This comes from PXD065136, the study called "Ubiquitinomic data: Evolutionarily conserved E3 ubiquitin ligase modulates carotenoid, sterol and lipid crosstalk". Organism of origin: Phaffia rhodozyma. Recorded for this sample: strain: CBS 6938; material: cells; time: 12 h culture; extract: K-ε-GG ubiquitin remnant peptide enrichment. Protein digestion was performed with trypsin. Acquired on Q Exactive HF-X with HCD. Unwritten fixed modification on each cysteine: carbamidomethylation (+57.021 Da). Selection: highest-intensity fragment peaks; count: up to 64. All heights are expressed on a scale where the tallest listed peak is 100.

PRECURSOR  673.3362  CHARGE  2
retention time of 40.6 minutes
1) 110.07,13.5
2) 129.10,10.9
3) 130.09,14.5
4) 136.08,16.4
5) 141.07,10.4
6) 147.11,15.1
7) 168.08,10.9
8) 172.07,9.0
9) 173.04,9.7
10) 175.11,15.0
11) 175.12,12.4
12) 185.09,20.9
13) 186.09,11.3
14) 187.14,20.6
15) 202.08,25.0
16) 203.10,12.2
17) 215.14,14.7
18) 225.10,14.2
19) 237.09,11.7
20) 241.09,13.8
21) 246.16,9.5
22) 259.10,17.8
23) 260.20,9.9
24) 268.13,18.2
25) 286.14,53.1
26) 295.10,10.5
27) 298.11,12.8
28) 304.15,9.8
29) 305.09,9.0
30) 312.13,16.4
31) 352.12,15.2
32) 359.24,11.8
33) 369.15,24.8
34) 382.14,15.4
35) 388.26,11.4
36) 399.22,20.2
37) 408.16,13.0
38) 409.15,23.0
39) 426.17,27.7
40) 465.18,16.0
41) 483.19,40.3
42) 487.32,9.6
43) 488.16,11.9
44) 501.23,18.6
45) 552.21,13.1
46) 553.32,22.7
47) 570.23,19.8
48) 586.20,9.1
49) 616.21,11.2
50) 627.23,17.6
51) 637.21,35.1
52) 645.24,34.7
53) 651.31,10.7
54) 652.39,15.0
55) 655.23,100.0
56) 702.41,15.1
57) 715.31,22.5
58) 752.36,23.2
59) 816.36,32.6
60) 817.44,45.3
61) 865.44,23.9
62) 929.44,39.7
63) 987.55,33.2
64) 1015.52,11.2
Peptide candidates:
  TTTILTGNSYM[Oxidation]K	almost certain, 99%
Calculated mass: 1344.6595 Da
Explained intensity: 30%
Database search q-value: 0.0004
Residues the ladder does not order: G7-M11
Peak annotations: 129.10 y1-H2O, 130.09 y1-NH3, 136.08 Y immonium, 147.11 y1, 175.11 a2, 185.09 b2-H2O, 203.10 b2, 241.09 internal GNS-H2O, 259.10 internal GNS, 286.14 b3-H2O, 304.15 b3, 399.22 b4-H2O, 651.31 y6-CH4SO, 715.31 y6, 752.36 y7-CH4SO, 816.36 y7, 865.44 y8-CH4SO, 929.44 y8